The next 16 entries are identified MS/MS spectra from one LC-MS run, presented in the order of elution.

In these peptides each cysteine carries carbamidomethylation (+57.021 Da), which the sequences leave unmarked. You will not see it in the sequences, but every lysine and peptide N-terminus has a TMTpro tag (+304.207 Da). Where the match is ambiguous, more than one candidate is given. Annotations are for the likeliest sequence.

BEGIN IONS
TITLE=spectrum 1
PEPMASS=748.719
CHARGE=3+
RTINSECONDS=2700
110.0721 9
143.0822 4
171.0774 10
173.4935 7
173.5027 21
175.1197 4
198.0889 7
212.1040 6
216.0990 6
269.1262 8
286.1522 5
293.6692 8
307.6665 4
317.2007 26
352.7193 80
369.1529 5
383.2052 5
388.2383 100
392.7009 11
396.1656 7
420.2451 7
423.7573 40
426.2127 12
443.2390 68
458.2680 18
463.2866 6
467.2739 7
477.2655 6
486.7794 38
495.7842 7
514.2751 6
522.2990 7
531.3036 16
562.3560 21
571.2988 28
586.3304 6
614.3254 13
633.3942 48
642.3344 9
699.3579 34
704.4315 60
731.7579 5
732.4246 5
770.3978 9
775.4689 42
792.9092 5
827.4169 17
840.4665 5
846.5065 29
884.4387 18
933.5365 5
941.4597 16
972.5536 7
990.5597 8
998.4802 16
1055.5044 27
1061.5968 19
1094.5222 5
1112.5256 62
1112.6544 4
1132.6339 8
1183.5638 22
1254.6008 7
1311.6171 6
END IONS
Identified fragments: 175.1197: y1, 443.2390: y5, 514.2751: y6, 571.2988: y7, 286.1522: y7^2+, 642.3344: y8, 699.3579: y9, 770.3978: y10, 827.4169: y11, 884.4387: y12, 941.4597: y13, 998.4802: y14, 1055.5044: y15, 1112.5256: y16, 1183.5638: y17, 1254.6008: y18, 1311.6171: y19, 463.2866: b2, 562.3560: b3, 633.3942: b4, 704.4315: b5, 775.4689: b6, 846.5065: b7, 933.5365: b8, 990.5597: b9, 1061.5968: b10, 1132.6339: b11, 426.2127: y5-NH3, 972.5536: b9-H2O, 143.0822: internal-AA, 198.0889: internal-ASG-H2O, 212.1040: internal-PGG, 216.0990: internal-ASG, 269.1262: internal-PGGG
Best candidate: GTVAAAASGAAGGGGGGAGAGAPGGGR
Reliability: confident, 99%
Runners-up: none in contention
Theoretical neutral mass: 2243.1328 Da
Source protein: Integrator complex subunit 3 (Ints3, Q7TPD0)
Order not fixed by the main ion series: G1-T2, P23-G26

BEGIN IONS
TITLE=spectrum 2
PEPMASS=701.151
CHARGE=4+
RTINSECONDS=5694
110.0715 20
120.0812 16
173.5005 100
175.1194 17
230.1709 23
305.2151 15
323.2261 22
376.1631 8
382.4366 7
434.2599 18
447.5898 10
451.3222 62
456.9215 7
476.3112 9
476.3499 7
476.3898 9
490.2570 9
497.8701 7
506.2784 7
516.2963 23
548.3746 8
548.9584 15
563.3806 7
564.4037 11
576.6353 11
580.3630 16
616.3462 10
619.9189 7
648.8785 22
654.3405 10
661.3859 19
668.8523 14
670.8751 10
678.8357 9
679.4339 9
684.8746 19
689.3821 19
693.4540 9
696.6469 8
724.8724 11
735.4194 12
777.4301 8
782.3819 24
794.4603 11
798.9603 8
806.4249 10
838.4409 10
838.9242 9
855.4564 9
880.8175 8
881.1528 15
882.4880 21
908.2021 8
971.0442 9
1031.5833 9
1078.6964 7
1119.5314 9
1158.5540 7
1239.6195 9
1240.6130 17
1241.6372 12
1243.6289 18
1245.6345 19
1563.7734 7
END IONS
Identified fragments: 451.3222: y1, 580.3630: y2, 693.4540: y3, 563.3806: y4^2+, 619.9189: y5^2+, 1031.5833: b7, 516.2963: b7^2+, 724.8724: b11^2+, 1563.7734: b12, 782.3819: b12^2+, 838.9242: b13^2+, 696.6469: precursor-H2O^4+, 305.2151: intact tag
Best candidate: RGGEVLDSSQDDIKLEK
Reliability: fairly confident, 90%
Runners-up: none in contention
Theoretical neutral mass: 2800.5752 Da
Source protein: ATP-dependent clpX-like chaperone, mitochondrial (Clpx, Q9JHS4)
Order not fixed by the main ion series: R1-D7, S8-D11

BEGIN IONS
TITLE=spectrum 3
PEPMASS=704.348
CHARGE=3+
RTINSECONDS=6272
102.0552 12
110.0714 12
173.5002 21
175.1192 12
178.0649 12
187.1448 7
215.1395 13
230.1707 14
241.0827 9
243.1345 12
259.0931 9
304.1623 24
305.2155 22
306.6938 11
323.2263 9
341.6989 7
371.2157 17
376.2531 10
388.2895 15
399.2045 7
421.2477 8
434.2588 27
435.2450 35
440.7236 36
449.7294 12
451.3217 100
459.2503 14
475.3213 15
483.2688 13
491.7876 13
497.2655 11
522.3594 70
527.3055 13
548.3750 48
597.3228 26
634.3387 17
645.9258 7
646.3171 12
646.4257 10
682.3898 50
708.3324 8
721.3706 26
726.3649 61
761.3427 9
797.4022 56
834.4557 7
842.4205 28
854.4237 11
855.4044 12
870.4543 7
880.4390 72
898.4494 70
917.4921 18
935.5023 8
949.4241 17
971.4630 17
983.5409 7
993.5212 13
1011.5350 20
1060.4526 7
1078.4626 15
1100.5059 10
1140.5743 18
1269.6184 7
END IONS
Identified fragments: 451.3217: y1, 522.3594: y2, 682.3898: y3, 341.6989: y3^2+, 842.4205: y4, 971.4630: y5, 1100.5059: y6, 434.2588: b1, 597.3228: b2, 726.3649: b3, 797.4022: b4, 898.4494: b5, 1011.5350: b6, 1140.5743: b7, 1269.6184: b8, 880.4390: b5-H2O, 993.5212: b6-H2O, 870.4543: a5, 983.5409: a6, 187.1448: internal-TL-CO, 215.1395: internal-TL, 241.0827: internal-EE-H2O, 243.1345: internal-LE, 259.0931: internal-EE, 102.0552: Imm-E, 305.2155: intact tag
Best candidate: EYEATLEECCAK
Reliability: confident, 99%
Runners-up: none in contention
Theoretical neutral mass: 2110.0208 Da
Source protein: Albumin (ALB, P02769)
Order not fixed by the main ion series: none

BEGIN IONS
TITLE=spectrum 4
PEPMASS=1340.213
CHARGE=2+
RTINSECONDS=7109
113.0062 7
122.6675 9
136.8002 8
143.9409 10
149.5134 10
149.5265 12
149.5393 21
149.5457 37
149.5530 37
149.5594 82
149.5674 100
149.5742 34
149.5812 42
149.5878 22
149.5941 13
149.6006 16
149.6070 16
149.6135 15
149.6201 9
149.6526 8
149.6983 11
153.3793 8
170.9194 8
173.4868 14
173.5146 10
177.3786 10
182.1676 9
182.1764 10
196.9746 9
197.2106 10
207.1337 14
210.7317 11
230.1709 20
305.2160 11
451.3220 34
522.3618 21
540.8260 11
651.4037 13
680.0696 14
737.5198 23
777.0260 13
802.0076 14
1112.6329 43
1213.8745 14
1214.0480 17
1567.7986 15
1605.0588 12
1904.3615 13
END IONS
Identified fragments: 451.3220: y1, 522.3618: y2, 651.4037: y3, 1567.7986: y12, 737.5198: b1, 1112.6329: b4, 305.2160: intact tag
Best candidate: KMEDGVGCLETAEEAK
Reliability: fairly confident, 90%
Runners-up: none in contention
Theoretical neutral mass: 2678.4077 Da
Source protein: Myosin-9 (Myh9, Q8VDD5)
Order not fixed by the main ion series: M2-D4, G5-E13

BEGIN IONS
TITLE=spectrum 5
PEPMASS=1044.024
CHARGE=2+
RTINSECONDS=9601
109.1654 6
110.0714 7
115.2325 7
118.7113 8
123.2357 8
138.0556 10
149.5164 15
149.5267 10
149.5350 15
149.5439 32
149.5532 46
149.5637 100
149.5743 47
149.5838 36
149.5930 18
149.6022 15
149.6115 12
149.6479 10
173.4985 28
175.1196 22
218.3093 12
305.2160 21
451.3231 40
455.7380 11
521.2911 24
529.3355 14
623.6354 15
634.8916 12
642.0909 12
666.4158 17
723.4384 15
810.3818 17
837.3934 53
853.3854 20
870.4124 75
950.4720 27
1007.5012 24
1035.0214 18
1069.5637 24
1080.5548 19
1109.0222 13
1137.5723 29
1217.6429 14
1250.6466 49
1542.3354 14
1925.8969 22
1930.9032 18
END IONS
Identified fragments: 175.1196: y1, 870.4124: y7, 1080.5548: y9, 1137.5723: y10, 1250.6466: y11, 521.2911: b2, 837.3934: b5, 950.4720: b6, 1007.5012: b7, 1217.6429: b9, 853.3854: y7-NH3, 1035.0214: precursor-H2O^2+, 305.2160: intact tag
Best candidate: TDSNDLGPLPPGWEER
Reliability: fairly confident, 90%
Runners-up: none in contention
Theoretical neutral mass: 2086.0292 Da
Source protein: E3 ubiquitin-protein ligase NEDD4 (Nedd4, P46935)
Order not fixed by the main ion series: T1-D2, S3-D5, P8-L9, P10-E15

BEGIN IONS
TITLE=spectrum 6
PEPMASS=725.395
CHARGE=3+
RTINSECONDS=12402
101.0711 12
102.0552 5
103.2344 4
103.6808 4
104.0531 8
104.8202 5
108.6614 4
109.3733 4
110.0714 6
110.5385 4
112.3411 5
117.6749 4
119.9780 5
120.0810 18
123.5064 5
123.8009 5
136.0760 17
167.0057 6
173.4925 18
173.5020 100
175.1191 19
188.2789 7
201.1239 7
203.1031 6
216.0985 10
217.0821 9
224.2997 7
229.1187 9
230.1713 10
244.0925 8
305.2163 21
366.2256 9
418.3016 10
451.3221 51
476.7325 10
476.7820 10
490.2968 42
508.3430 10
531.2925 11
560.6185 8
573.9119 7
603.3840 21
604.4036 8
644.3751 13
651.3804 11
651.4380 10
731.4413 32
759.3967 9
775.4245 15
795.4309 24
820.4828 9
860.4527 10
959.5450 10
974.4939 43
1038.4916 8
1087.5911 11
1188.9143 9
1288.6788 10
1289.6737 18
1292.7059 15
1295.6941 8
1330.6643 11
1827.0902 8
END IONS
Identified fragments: 175.1191: y1, 531.2925: y4, 644.3751: y5, 759.3967: y6, 860.4527: y7, 974.4939: y8, 1330.6643: y11, 490.2968: b2, 603.3840: b3, 731.4413: b4, 959.5450: b6, 1087.5911: precursor^2+, 101.0711: Imm-Q, 102.0552: Imm-E, 305.2163: intact tag
Best candidate: ANLQIDQINTDLNLER
Reliability: confident, 99%
Runners-up: none in contention
Theoretical neutral mass: 2173.1664 Da
Source protein: Myosin-9 (Myh9, Q8VDD5)
Order not fixed by the main ion series: A1-N2, Q7-I8, N13-E15

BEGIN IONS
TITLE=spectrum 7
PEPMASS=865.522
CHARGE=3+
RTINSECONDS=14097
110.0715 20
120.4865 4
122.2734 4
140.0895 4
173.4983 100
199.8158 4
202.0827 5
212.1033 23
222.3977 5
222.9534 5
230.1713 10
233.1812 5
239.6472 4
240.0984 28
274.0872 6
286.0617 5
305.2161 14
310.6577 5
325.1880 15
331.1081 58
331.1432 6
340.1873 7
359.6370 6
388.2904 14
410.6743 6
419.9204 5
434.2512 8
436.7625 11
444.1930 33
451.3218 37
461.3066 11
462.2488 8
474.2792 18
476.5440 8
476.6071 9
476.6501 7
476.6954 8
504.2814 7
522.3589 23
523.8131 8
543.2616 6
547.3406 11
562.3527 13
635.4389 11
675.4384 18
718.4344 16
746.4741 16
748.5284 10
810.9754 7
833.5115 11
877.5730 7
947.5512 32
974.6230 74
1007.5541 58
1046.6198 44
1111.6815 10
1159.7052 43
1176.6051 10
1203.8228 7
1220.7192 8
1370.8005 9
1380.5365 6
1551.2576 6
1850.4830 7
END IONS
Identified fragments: 451.3218: y1, 522.3589: y2, 635.4389: y3, 748.5284: y4, 877.5730: y5, 974.6230: y6, 1111.6815: y7, 718.4344: y10^2+, 461.3066: b2, 562.3527: b3, 675.4384: b4, 746.4741: b5, 833.5115: b6, 947.5512: b8, 1046.6198: b9, 1159.7052: b10, 1370.8005: b12, 810.9754: b14^2+, 547.3406: y7-H2O^2+, 202.0827: internal-SGG, 212.1033: internal-PN, 325.1880: internal-LPN, 340.1873: internal-PEL, 462.2488: internal-PNIH, 110.0715: Imm-H, 305.2161: intact tag
Best candidate: GVTIASGGVLPNIHPELLAK
Reliability: confident, 99%
Runners-up: none in contention
Theoretical neutral mass: 2593.5453 Da
Source protein: Core histone macro-H2A.1 (Macroh2a1, Q9QZQ8)
Order not fixed by the main ion series: G1-V2, P11-N12

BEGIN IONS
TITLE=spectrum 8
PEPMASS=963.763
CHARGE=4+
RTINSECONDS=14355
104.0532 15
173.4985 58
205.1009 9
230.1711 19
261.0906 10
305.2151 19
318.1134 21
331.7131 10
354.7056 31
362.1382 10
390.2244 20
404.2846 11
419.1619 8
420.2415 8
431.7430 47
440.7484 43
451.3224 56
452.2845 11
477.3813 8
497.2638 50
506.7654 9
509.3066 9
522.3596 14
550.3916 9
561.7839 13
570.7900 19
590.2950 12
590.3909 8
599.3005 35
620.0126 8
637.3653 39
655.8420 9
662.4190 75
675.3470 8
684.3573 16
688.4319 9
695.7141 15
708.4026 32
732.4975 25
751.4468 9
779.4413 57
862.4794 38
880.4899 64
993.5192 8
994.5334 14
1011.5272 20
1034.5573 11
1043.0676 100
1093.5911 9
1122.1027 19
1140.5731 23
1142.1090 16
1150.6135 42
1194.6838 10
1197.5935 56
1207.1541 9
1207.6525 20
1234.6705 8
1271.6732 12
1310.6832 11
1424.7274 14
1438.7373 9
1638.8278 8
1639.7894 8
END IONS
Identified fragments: 451.3224: y1, 662.4190: y3, 331.7131: y3^2+, 1234.6705: y9, 994.5334: y16^2+, 1043.0676: y17^2+, 695.7141: y17^3+, 1093.5911: y18^2+, 1122.1027: y19^2+, 1150.6135: y20^2+, 1207.1541: y21^2+, 452.2845: b1, 509.3066: b2, 637.3653: b3, 708.4026: b4, 779.4413: b5, 880.4899: b6, 1011.5272: b7, 1140.5731: b8, 1197.5935: b9, 1310.6832: b10, 1438.7373: b12, 1034.5573: y17-NH3^2+, 1142.1090: y20-NH3^2+, 862.4794: b6-H2O, 993.5192: b7-H2O, 751.4468: a5, 261.0906: internal-ME, 318.1134: internal-MEG, 362.1382: internal-TME, 419.1619: internal-TMEG, 104.0532: Imm-M, 305.2151: intact tag, 1207.6525: y21^2+ isotope
Best candidate: FGQAATMEGIGAIGGTPPAFNRPAPGAEFAPNK picked at isotope +1
Reliability: fairly confident, 90%
Runners-up: none in contention
Theoretical neutral mass: 3850.0122 Da
Order not fixed by the main ion series: G11-A12, P18-A24, P25-A30, P31-N32

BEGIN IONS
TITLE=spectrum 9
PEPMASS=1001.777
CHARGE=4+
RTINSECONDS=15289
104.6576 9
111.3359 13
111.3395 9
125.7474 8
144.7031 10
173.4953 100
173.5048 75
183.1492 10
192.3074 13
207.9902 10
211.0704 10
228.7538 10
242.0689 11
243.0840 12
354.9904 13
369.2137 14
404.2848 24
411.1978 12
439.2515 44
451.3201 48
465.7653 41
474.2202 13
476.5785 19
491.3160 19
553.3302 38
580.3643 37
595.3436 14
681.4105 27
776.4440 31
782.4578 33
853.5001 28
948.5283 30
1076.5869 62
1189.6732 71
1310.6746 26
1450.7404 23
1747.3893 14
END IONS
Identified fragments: 451.3201: y1, 580.3643: y2, 681.4105: y3, 782.4578: y4, 853.5001: y5, 1310.6746: y10, 404.2848: b1, 491.3160: b2, 776.4440: b5, 948.5283: b7, 1076.5869: b8, 1189.6732: b9, 369.2137: internal-IPSA, 411.1978: internal-QGPQ
Best candidate: VSLGDTAQIPSALQGPQATPLAASDPSDSAATTEK
Reliability: fairly confident, 90%
Runners-up: none in contention
Theoretical neutral mass: 4003.0883 Da
Source protein: Partner of Y14 and mago (Pym1, Q8CHP5)
Order not fixed by the main ion series: L3-D5, T6-A7, P10-D25, P26-A30

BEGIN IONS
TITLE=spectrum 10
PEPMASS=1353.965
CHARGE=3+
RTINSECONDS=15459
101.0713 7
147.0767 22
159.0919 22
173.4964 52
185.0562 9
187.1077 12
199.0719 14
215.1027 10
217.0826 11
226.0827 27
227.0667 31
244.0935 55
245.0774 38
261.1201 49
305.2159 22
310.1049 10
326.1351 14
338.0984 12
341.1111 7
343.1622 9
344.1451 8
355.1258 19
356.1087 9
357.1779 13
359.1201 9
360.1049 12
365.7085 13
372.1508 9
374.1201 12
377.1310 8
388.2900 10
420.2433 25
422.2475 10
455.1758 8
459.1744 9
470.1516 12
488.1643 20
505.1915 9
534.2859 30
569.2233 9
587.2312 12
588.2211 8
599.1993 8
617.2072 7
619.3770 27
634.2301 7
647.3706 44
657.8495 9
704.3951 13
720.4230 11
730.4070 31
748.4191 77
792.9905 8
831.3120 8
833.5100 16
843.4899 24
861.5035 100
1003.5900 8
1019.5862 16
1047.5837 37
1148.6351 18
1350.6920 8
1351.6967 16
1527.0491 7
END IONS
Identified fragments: 147.0767: y1, 261.1201: y2, 505.1915: y4, 634.2301: y5, 420.2433: b1, 534.2859: b2, 647.3706: b3, 748.4191: b4, 861.5035: b5, 1047.5837: b6, 1148.6351: b7, 1350.6920: b9, 244.0935: y2-NH3, 372.1508: y3-H2O, 488.1643: y4-NH3, 617.2072: y5-NH3, 730.4070: b4-H2O, 843.4899: b5-H2O, 619.3770: a3, 720.4230: a4, 833.5100: a5, 1019.5862: a6, 187.1077: internal-DV-CO, 215.1027: internal-DV, 217.0826: internal-ED-CO, 227.0667: internal-ED-H2O, 245.0774: internal-ED, 326.1351: internal-DVE-H2O, 341.1111: internal-DEN-H2O, 343.1622: internal-QDV, 344.1451: internal-DVE, 356.1087: internal-EDE-H2O, 357.1779: internal-LQD, 359.1201: internal-DEN, 374.1201: internal-EDE, 459.1744: internal-DVED, 101.0713: Imm-Q, 159.0919: Imm-W, 305.2159: intact tag
Best candidate: DNLTLWTSDMQGDGEEQNKEALQDVEDENQ
Reliability: fairly confident, 90%
Runners-up: none in contention
Theoretical neutral mass: 4058.8784 Da
Source protein: 14-3-3 protein epsilon (Ywhae, P62259)
Order not fixed by the main ion series: S8-D9, M10-V25, D27-E28

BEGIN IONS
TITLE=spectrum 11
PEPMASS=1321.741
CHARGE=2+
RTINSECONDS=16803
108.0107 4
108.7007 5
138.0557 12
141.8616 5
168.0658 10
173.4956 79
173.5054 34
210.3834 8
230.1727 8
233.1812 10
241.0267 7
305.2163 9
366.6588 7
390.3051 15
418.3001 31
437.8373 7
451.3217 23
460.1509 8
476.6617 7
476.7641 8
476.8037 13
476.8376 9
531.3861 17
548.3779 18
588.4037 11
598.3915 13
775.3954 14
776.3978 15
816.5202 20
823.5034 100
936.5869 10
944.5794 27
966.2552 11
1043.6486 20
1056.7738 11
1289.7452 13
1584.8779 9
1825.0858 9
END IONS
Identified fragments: 451.3217: y1, 598.3915: y2, 823.5034: y5, 936.5869: y6, 418.3001: b1, 531.3861: b2, 588.4037: b3, 816.5202: b5, 944.5794: b6, 1043.6486: b7, 390.3051: a1, 1289.7452: precursor-CH4SO^2+, 305.2163: intact tag
Best candidate: IIGLDQVAGM(+15.99)SETALPGAFK
Reliability: confident, 99%
Runners-up: none in contention
Theoretical neutral mass: 2641.4646 Da
Source protein: Myosin-9 (Myh9, Q8VDD5)
Order not fixed by the main ion series: L4-D5, A8-A14, P16-A18

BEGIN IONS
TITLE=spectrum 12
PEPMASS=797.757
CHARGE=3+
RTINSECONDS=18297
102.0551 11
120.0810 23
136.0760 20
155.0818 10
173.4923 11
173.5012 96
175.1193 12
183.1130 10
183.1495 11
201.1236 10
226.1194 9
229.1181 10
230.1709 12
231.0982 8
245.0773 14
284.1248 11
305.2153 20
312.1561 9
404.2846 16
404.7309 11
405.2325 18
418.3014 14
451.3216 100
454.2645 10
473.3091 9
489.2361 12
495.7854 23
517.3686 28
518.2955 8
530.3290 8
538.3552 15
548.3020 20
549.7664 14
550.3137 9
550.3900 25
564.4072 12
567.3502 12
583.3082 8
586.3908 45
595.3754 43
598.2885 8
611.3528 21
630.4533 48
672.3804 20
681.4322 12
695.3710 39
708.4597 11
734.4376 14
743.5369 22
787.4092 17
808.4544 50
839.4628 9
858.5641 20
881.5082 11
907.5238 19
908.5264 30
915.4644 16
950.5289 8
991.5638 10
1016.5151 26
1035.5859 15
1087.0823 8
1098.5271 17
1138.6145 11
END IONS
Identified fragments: 175.1193: y1, 672.3804: y6, 787.4092: y7, 915.4644: y8, 1016.5151: y9, 418.3014: b1, 517.3686: b2, 630.4533: b3, 743.5369: b4, 858.5641: b5, 102.0551: Imm-E, 305.2153: intact tag
Best candidate: LVILDEADAMTQDAQNALR
Reliability: confident, 99%
Runners-up: none in contention
Theoretical neutral mass: 2390.2436 Da
Source protein: Replication factor C subunit 5 (Rfc5, Q9D0F6)
Order not fixed by the main ion series: E6-M10, A14-L18
Further peaks fit a co-eluting peptide: GADFLVTEVENGGSLGSK/3 at m/z 796.77, with 451.3216: y1, 538.3552: y2, 548.3020: b3, 595.3754: y3, 695.3710: b4, 708.4597: y4, 808.4544: b5, 907.5238: b6

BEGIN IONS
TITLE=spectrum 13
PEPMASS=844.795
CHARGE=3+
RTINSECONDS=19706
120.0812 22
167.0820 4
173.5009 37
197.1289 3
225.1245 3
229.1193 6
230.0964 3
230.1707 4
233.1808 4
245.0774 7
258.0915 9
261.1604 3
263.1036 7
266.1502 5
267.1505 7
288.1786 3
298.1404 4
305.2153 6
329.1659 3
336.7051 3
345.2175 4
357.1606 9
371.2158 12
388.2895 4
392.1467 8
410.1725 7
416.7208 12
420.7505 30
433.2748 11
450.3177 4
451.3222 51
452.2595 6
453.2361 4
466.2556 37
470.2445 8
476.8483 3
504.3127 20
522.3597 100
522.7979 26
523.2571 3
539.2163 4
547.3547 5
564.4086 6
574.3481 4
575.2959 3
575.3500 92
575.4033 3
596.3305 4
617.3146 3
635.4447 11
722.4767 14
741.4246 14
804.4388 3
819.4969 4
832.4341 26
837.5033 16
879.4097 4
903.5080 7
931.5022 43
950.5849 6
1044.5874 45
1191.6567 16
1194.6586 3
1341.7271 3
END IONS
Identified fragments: 451.3222: y1, 522.3597: y2, 635.4447: y3, 722.4767: y4, 837.5033: y5, 950.5849: y6, 1194.6586: y8, 1341.7271: y9, 433.2748: b1, 504.3127: b2, 575.3500: b3, 832.4341: b5, 931.5022: b6, 1044.5874: b7, 1191.6567: b8, 819.4969: y5-H2O, 547.3547: a3, 804.4388: a5, 903.5080: a6, 229.1193: internal-LD, 230.0964: internal-PC-CO, 245.0774: internal-DE, 258.0915: internal-PC, 261.1604: internal-LF, 263.1036: internal-FD, 357.1606: internal-PCV, 392.1467: internal-FDE, 410.1725: internal-FFD, 470.2445: internal-PCVL, 523.2571: internal-LFFD, 539.2163: internal-FFDE, 617.3146: internal-PCVLF, 120.0812: Imm-F, 305.2153: intact tag
Best candidate: QAAPCVLFFDELDSIAK
Reliability: confident, 99%
Runners-up: none in contention
Theoretical neutral mass: 2531.3591 Da
Source protein: Transitional endoplasmic reticulum ATPase (Vcp, Q01853)
Order not fixed by the main ion series: P4-C5, D10-E11

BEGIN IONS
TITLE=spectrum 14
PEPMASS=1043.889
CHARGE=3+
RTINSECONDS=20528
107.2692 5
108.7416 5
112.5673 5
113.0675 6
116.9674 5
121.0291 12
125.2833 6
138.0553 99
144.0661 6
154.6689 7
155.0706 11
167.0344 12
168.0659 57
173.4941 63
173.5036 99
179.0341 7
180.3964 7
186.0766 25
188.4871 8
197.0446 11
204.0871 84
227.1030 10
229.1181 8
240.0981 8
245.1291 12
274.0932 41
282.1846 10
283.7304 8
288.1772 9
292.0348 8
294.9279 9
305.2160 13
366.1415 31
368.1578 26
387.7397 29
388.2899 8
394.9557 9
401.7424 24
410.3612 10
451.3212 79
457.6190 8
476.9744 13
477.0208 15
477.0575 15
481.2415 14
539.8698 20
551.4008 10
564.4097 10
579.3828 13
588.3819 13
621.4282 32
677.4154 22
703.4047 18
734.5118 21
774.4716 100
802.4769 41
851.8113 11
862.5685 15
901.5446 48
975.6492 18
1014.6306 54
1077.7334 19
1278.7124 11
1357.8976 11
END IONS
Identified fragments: 451.3212: y1, 677.4154: y3, 774.4716: y4, 387.7397: y4^2+, 703.4047: b4, 802.4769: b5, 901.5446: b6, 1014.6306: b7, 305.2160: intact tag
Best candidate: GNVQVVIPFLTESYSSSQDPPEK
Reliability: fairly confident, 90%
Runners-up: none in contention
Theoretical neutral mass: 3128.6527 Da
Source protein: Ubiquitin-like modifier-activating enzyme 1 (Uba1, Q02053)
Order not fixed by the main ion series: G1-Q4, P8-D19, P21-E22

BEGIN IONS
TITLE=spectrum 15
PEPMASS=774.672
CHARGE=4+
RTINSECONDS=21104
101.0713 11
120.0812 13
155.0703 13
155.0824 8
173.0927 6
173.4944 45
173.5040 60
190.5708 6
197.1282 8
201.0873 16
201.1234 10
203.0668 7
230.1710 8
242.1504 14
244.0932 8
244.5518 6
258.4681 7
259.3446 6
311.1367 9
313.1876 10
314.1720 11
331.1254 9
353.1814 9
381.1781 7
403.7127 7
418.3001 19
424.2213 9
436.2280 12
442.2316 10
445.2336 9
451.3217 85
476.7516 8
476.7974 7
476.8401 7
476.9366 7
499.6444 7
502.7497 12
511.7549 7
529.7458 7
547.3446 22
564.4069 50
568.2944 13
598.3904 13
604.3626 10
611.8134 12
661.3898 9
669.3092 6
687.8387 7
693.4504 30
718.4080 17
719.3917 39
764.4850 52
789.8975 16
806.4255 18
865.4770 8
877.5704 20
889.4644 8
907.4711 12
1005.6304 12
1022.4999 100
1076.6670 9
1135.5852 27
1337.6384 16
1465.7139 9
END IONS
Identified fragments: 451.3217: y1, 564.4069: y2, 693.4504: y3, 764.4850: y4, 877.5704: y5, 1005.6304: y6, 1076.6670: y7, 418.3001: b1, 547.3446: b2, 604.3626: b3, 719.3917: b4, 806.4255: b5, 907.4711: b6, 1022.4999: b7, 1135.5852: b8, 1337.6384: b10, 1465.7139: b11, 889.4644: b6-H2O, 173.0927: internal-AE-CO, 201.0873: internal-AE, 201.1234: internal-LS, 203.0668: internal-DS, 242.1504: internal-QI, 244.0932: internal-DQ, 313.1876: internal-QIA, 314.1720: internal-IAE, 331.1254: internal-SDQ, 442.2316: internal-QIAE, 101.0713: Imm-Q
Best candidate: LEGDSTDLSDQIAELQAQIAELK
Reliability: confident, 99%
Runners-up: none in contention
Theoretical neutral mass: 3094.6531 Da
Source protein: Myosin-9 (Myh9, Q8VDD5)
Order not fixed by the main ion series: S9-D10, I12-Q16

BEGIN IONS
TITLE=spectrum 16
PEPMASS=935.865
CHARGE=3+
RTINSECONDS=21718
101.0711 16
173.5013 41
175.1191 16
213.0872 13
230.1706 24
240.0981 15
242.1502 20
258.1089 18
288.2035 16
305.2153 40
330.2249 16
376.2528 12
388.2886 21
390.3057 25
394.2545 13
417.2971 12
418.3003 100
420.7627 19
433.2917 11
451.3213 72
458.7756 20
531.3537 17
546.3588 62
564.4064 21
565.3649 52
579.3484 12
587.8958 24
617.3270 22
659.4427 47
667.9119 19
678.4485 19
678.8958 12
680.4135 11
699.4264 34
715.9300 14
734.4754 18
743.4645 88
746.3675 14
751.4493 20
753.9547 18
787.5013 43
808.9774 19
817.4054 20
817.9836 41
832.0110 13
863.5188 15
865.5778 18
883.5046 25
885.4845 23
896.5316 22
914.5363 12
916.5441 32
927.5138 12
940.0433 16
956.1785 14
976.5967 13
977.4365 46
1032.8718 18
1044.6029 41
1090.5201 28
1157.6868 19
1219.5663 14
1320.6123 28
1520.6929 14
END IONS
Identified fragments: 451.3213: y1, 564.4064: y2, 927.5138: y5, 376.2528: b1, 865.5778: b3, 433.2917: b3^2+, 531.3537: b5^2+, 587.8958: b6^2+, 667.9119: b7^2+, 753.9547: b9^2+, 817.9836: b10^2+, 883.5046: b11^2+, 940.0433: b12^2+, 734.4754: y4-CH4SO, 863.5188: y5-CH4SO, 976.5967: y6-CH4SO, 808.9774: b10-H2O^2+, 914.5363: precursor-CH4SO^3+, 101.0711: Imm-Q, 305.2153: intact tag
Best candidate: AGKPVICATQMLESM(+15.99)IK
Reliability: confident, 99%
Runners-up: none in contention
Theoretical neutral mass: 2804.5784 Da
Source protein: Pyruvate kinase PKM (Pkm, P52480)
Order not fixed by the main ion series: G2-K3, P4-V5, A8-T9, E13-M15

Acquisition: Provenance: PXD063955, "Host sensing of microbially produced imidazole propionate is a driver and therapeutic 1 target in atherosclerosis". Taxon: Mus musculus. The study tests whether the microbial metabolite imidazole propionate (ImP) drives atherosclerosis through the imidazoline-1 receptor in myeloid cells. Mouse bone marrow-derived macrophages and embryonic fibroblasts were treated in vitro with or without ImP (10 µM), with or without the receptor antagonist AGN192403, for 3 h, then analysed by proteomics and phosphoproteomics. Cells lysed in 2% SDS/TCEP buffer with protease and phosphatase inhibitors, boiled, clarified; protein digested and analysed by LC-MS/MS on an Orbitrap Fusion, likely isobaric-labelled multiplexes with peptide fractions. Proteolytic enzyme: trypsin. Fragment spectra were generated by HCD and measured on Orbitrap Fusion.